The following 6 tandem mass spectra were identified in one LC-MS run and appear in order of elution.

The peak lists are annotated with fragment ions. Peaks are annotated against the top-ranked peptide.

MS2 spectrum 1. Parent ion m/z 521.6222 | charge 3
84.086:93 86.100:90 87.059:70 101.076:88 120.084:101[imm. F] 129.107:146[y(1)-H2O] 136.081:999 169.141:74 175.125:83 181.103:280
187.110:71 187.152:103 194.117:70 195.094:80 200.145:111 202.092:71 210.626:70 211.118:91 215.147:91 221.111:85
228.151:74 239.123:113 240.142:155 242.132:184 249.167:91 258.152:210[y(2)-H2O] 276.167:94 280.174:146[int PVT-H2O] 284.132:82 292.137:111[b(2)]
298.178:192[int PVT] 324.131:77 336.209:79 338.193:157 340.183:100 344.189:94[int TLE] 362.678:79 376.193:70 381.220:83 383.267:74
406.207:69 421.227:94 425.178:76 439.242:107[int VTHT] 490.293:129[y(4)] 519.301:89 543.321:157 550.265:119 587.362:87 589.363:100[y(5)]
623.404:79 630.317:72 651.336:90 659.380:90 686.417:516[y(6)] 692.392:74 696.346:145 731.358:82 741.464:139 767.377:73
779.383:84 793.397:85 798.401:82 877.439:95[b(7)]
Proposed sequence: YQVTHTFPVTLEK
Confidence in the match: 0.90
Molecular formula: C73H111N17O21 | Calculated monoisotopic mass: 1561.8140 Da | Precursor error: +19.6 ppm | Residues whose order the peaks leave open: Y1-Q2, V3-F7, T10-K13

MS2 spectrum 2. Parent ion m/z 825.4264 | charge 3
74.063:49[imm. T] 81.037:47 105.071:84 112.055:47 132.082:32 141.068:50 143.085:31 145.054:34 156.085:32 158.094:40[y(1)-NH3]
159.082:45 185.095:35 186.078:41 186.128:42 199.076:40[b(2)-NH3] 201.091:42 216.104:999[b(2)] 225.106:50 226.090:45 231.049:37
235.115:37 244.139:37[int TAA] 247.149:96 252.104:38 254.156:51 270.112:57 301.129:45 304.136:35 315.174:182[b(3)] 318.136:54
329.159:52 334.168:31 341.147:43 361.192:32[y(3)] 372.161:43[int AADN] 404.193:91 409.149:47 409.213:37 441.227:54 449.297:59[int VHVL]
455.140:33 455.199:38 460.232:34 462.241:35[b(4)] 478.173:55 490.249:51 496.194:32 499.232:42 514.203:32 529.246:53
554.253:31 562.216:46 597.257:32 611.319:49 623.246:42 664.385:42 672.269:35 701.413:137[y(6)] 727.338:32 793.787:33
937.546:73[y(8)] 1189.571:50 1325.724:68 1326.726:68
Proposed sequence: SQVFSTAADNQTTVSVHVLQGER
Confidence in the match: 0.90
Molecular formula: C104H168N32O38 | Calculated monoisotopic mass: 2473.2197 Da | Precursor error: +15.2 ppm | Residues whose order the peaks leave open: S1-Q2, S5-S15, V16-H17, V18-Q20, G21-R23

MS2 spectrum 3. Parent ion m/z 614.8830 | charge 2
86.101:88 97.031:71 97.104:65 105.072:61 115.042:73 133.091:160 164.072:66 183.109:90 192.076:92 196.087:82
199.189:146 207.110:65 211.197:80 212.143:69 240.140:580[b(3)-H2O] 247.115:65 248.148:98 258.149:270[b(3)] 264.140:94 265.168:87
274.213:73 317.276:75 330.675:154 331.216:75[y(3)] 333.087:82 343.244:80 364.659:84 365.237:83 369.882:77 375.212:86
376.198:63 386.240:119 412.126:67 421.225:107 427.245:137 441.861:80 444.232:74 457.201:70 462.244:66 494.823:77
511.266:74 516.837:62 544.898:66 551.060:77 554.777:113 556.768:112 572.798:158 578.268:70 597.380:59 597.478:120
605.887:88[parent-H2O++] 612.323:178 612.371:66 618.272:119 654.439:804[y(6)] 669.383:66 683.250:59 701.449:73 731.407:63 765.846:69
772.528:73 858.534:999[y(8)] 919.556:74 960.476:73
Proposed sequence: GSLIGFPIIGVR
Confidence in the match: 0.90
Molecular formula: C58H97N15O14 | Calculated monoisotopic mass: 1227.7339 Da | Precursor error: +14.2 ppm | Residues whose order the peaks leave open: G1-L3, G5-F6, P7-I9, G10-R12

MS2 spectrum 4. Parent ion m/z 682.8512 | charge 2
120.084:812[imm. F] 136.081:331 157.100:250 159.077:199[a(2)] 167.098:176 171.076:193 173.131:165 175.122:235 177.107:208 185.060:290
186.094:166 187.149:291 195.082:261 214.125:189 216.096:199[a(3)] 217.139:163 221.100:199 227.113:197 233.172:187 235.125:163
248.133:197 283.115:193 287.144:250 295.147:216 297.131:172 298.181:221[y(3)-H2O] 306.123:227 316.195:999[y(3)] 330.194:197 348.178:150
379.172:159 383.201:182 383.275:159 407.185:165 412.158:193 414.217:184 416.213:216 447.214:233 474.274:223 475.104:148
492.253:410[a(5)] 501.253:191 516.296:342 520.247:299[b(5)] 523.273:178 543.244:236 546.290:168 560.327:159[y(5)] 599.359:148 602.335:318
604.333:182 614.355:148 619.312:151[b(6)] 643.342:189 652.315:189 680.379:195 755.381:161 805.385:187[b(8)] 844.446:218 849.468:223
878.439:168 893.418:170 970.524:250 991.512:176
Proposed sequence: ADGYLVGEPFPSI
Confidence in the match: 0.90
Molecular formula: C64H93N13O20 | Calculated monoisotopic mass: 1363.6660 Da | Precursor error: +16.0 ppm | Residues whose order the peaks leave open: A1-L5, G7-E8, P9-F10, P11-I13

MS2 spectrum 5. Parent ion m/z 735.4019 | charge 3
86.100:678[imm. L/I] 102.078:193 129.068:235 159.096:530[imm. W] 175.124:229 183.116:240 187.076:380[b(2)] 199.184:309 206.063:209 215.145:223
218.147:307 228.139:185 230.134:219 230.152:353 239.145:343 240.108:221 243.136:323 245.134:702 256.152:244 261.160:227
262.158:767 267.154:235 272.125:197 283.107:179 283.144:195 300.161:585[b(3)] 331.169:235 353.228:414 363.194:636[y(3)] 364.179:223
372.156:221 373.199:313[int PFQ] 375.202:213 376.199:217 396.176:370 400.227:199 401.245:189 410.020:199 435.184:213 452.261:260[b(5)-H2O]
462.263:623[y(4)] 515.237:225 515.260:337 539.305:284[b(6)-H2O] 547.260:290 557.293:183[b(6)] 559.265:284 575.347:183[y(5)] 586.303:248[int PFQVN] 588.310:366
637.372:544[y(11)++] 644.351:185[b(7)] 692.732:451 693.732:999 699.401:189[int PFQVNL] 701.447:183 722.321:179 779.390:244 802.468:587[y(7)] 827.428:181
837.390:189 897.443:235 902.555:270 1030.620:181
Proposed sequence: EGLVASSTWPFQVNLLVSEK
Confidence in the match: 0.90
Molecular formula: C101H158N24O31 | Calculated monoisotopic mass: 2203.1525 Da | Precursor error: +14.2 ppm | Residues whose order the peaks leave open: E1-G2, V4-S6, T8-W9, P10-V13, N14-L15, S18-K20

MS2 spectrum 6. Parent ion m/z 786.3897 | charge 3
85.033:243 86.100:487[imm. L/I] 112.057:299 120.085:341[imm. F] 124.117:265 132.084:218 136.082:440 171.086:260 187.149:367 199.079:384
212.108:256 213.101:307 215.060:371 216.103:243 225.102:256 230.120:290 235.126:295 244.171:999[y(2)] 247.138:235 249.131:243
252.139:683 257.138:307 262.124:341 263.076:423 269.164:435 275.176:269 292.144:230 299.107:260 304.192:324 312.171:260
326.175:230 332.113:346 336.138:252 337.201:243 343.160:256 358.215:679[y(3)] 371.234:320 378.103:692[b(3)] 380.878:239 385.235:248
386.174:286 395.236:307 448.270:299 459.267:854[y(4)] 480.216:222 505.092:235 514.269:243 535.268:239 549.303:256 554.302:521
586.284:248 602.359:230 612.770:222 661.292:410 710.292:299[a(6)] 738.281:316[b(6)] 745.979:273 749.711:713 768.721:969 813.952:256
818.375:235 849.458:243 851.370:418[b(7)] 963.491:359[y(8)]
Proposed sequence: DDM[+15.9949]VNFLLTLTDDEFLTNPK
Confidence in the match: 0.90
Molecular formula: C104H161N23O37S | Calculated monoisotopic mass: 2356.1144 Da | Precursor error: +13.9 ppm | Residues whose order the peaks leave open: D1-M3, V4-F6, L8-D12, D13-L16, P19-K20

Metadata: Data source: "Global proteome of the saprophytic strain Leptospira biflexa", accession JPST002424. The sample: organism: Leptospira biflexa; strain: serovar Patoc strain Patoc 1 (Paris); fraction: gel section 9. The digest was prepared with trypsin. The instrument used was Q Exactive.